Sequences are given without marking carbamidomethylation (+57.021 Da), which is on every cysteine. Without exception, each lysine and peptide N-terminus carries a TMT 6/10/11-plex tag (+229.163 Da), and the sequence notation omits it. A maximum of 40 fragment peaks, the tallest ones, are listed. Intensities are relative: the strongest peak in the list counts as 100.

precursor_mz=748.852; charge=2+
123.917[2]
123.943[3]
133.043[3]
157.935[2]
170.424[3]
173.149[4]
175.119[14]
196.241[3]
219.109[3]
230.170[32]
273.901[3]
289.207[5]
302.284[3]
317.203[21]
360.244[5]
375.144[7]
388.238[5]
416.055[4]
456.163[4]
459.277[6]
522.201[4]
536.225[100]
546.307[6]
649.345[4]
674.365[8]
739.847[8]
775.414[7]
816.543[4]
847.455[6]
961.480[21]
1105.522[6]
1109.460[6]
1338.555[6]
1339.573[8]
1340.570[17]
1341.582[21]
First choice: SAASQTADGSGCR, 0.99
PTMs: only the fixed ones
Molecular formula: C54[13C]4H98N19[15N]O24S
Calculated mass: 1495.6888 Da
From protein: Rap guanine nucleotide exchange factor 1 (RAPGEF1, Q13905)
Residues: 463-475
Stretches of unproven order: A7-D8, G9-S10, G11-C12
Ions assigned: 175.12 is y1, 536.23 is y5, 1109.46 is y11, 317.20 is b1, 388.24 is b2, 459.28 is b3, 546.31 is b4, 674.37 is b5, 775.41 is b6, 961.48 is b8, 1105.52 is b10, 375.14 is y3-NH3, 289.21 is a1, 360.24 is a2, 739.85 is p-H2O(2+), 133.04 is imm(C(cam)), 230.17 is intact tag

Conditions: Organism of origin: Homo sapiens. The sample: material: lung tissue; clinical group: never-smoker lung adenocarcinoma without EGFR or ALK alteration; extract: tryptic peptides, high-pH reversed-phase fraction, global proteome; fraction: 13. The proteins underwent trypsin digestion. Spectra from Q Exactive, fragmentation method HCD.